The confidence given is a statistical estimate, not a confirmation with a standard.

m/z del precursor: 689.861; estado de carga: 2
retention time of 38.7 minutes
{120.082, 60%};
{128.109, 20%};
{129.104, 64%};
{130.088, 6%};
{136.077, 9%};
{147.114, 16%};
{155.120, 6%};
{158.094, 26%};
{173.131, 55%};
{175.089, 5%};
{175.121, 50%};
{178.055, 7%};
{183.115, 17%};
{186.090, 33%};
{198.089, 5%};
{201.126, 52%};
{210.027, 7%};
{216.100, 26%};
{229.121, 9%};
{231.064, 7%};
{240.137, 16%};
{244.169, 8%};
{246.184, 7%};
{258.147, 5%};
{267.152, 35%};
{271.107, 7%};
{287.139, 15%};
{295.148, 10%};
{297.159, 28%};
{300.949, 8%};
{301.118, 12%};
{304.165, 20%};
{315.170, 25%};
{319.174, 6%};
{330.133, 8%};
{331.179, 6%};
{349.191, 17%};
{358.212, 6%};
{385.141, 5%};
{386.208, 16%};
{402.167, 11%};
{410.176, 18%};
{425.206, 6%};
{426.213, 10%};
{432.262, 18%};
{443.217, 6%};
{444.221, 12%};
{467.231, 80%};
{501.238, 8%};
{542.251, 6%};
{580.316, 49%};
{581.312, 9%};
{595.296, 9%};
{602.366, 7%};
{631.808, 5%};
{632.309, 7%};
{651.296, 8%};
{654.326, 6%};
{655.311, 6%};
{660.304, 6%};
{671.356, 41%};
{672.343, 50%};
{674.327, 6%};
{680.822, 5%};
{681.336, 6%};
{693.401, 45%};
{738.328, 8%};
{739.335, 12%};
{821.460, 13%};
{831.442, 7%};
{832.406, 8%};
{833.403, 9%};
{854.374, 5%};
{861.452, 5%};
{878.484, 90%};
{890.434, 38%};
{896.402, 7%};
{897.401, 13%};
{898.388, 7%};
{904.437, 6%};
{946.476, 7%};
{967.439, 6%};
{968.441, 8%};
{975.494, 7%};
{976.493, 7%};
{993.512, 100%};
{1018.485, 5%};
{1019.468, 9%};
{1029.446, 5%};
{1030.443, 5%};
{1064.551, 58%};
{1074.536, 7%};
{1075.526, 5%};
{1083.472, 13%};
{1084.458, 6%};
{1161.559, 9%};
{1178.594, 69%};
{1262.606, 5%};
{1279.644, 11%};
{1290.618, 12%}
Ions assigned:
136.077,Y immonium
158.094,y1-NH3
173.131,a2
175.121,y1
183.115,b2-H2O
186.090,int. NA
198.089,int. TN-H2O
201.126,b2
216.100,int. TN
287.139,y2-NH3
297.159,b3-H2O
301.118,int. NAD
304.165,y2
315.170,b3
358.212,a4
386.208,b4
402.167,int. TNAD
467.231,y3
501.238,b5
580.316,y4
631.808,y11-NH3²⁺
632.309,y11-NH3²⁺ isotope
693.401,y5
821.460,y6
861.452,y7-NH3
878.484,y7
975.494,y8-H2O
976.493,y8-NH3
993.512,y8
1064.551,y9
1161.559,y10-NH3
1178.594,y10
1262.606,y11-NH3
1279.644,y11
Candidate: VTNADGQLIYER
Match confidence: very strong, 99%
Formula: C59H95N17O21
Matched intensity: 55%
Cleavages seen: 11 of 11
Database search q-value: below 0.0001
Observed mass: 1377.707 Da
Residues whose order the peaks leave open: none
Apparently also in the isolation window: FFDAGTSGGM[+15.9949]SGAR, charge 2, m/z 688.81; its peaks: b2 295.148, b3 410.176, y7 651.296, y8 738.328, y10 896.402, y11 967.439

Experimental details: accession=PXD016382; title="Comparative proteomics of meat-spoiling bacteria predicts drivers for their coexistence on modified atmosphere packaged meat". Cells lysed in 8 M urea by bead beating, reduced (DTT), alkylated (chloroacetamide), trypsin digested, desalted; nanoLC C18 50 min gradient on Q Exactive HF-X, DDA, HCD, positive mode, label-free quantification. Conditions of this sample: material: bacterial cells; medium: meat simulation medium; time: exponential growth phase. The peptides result from digestion with trypsin. Spectra were acquired by HCD fragmentation; the instrument was Q Exactive HF-X.